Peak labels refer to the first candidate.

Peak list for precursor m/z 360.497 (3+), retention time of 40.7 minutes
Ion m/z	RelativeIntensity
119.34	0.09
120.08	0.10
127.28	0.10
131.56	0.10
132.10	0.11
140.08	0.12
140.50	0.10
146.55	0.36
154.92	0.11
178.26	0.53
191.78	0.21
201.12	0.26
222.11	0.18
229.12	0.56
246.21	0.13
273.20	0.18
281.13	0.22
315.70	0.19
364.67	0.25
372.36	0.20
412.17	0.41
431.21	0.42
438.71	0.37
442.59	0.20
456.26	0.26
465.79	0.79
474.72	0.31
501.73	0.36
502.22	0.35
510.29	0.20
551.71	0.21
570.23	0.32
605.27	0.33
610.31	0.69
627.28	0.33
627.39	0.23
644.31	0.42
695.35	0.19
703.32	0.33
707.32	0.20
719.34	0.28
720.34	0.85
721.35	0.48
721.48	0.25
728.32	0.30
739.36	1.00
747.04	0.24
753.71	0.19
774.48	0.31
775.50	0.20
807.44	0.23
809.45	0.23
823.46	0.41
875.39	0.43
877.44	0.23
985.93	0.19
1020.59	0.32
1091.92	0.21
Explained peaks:
474.72,y8 2+
627.28,z5
728.32,z6
364.67,z6 2+
875.39,z7
610.31,c5
739.36,c6
438.71,c7 2+
120.08,immonium F
Peptide: MGFTREHAM [confident, 99%]
Modified residues: none | Molecular formula: C45H70N14O13S2 | Calculated mass: 1078.4688 Da | Explained intensity: 22% | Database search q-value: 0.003 | Source protein: E3 ubiquitin-protein ligase HUWE1 (HUWE1, Q7Z6Z7) | Residues: 1328-1336 | Protein's organism: Homo sapiens | Precursor neutral mass: 1078.469 Da | Order taken from the database: A8-M9

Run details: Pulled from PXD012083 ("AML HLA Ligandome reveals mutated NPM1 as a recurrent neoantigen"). Taxonomy: Homo sapiens. Sample conditions: clinical group: acute myeloid leukemia; extract: HLA-bound peptides (immunoprecipitation). The peptides were measured without protease digestion. Precursor fragmentation: EThcD.